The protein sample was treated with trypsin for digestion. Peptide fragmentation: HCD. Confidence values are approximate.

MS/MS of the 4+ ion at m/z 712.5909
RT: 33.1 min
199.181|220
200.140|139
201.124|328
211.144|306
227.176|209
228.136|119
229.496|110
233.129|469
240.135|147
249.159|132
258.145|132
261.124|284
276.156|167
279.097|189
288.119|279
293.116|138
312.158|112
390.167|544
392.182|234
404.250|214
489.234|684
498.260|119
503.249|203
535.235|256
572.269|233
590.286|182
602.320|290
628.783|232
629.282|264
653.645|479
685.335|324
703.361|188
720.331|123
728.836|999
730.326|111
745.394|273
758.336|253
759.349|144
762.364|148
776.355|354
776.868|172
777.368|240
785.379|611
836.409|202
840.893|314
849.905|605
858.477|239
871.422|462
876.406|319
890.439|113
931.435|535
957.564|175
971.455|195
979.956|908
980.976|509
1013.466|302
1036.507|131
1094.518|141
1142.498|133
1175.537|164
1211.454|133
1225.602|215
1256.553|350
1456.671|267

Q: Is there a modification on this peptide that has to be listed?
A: No modification to report.

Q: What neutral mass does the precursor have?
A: 2846.334 Da, the result of (m/z minus 1.00728) times 4.

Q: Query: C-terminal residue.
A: That is lysine (K).

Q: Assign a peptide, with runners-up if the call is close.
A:
1. ADTPIYDLPYEISINEHNENDKEK (very high, 99%)

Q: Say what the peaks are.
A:
200.14	int. IN-CO
201.12	int. IS
211.14	int. PI
228.14	int. IN
233.13	int. PY-CO
258.15	y2-H2O
261.12	int. PY
276.16	y2
279.10	int. YD
288.12	b3
293.12	int. YE
390.17	int. PYE
392.18	int. IYD
404.25	y3
489.23	int. PIYD
498.26	b5
503.25	int. LPYE
590.29	int. PYEIS
602.32	int. PIYDL
628.78	y10(2+)
629.28	y10(2+) M+1
653.65	y16(3+)
720.33	y12-NH3(2+)
728.84	y12(2+)
758.34	b7-H2O
762.36	y6
776.36	b7
776.87	y13-NH3(2+)
777.37	y13-NH3(2+) M+1
785.38	y13(2+)
840.89	y14-H2O(2+)
849.91	y14(2+)
871.42	b8-H2O
876.41	y7
931.44	y15(2+)
971.46	y16-NH3(2+)
979.96	y16(2+)
1013.47	y8
1036.51	y17(2+)
1142.50	y9
1175.54	y19(2+)
1256.55	y10
1456.67	y12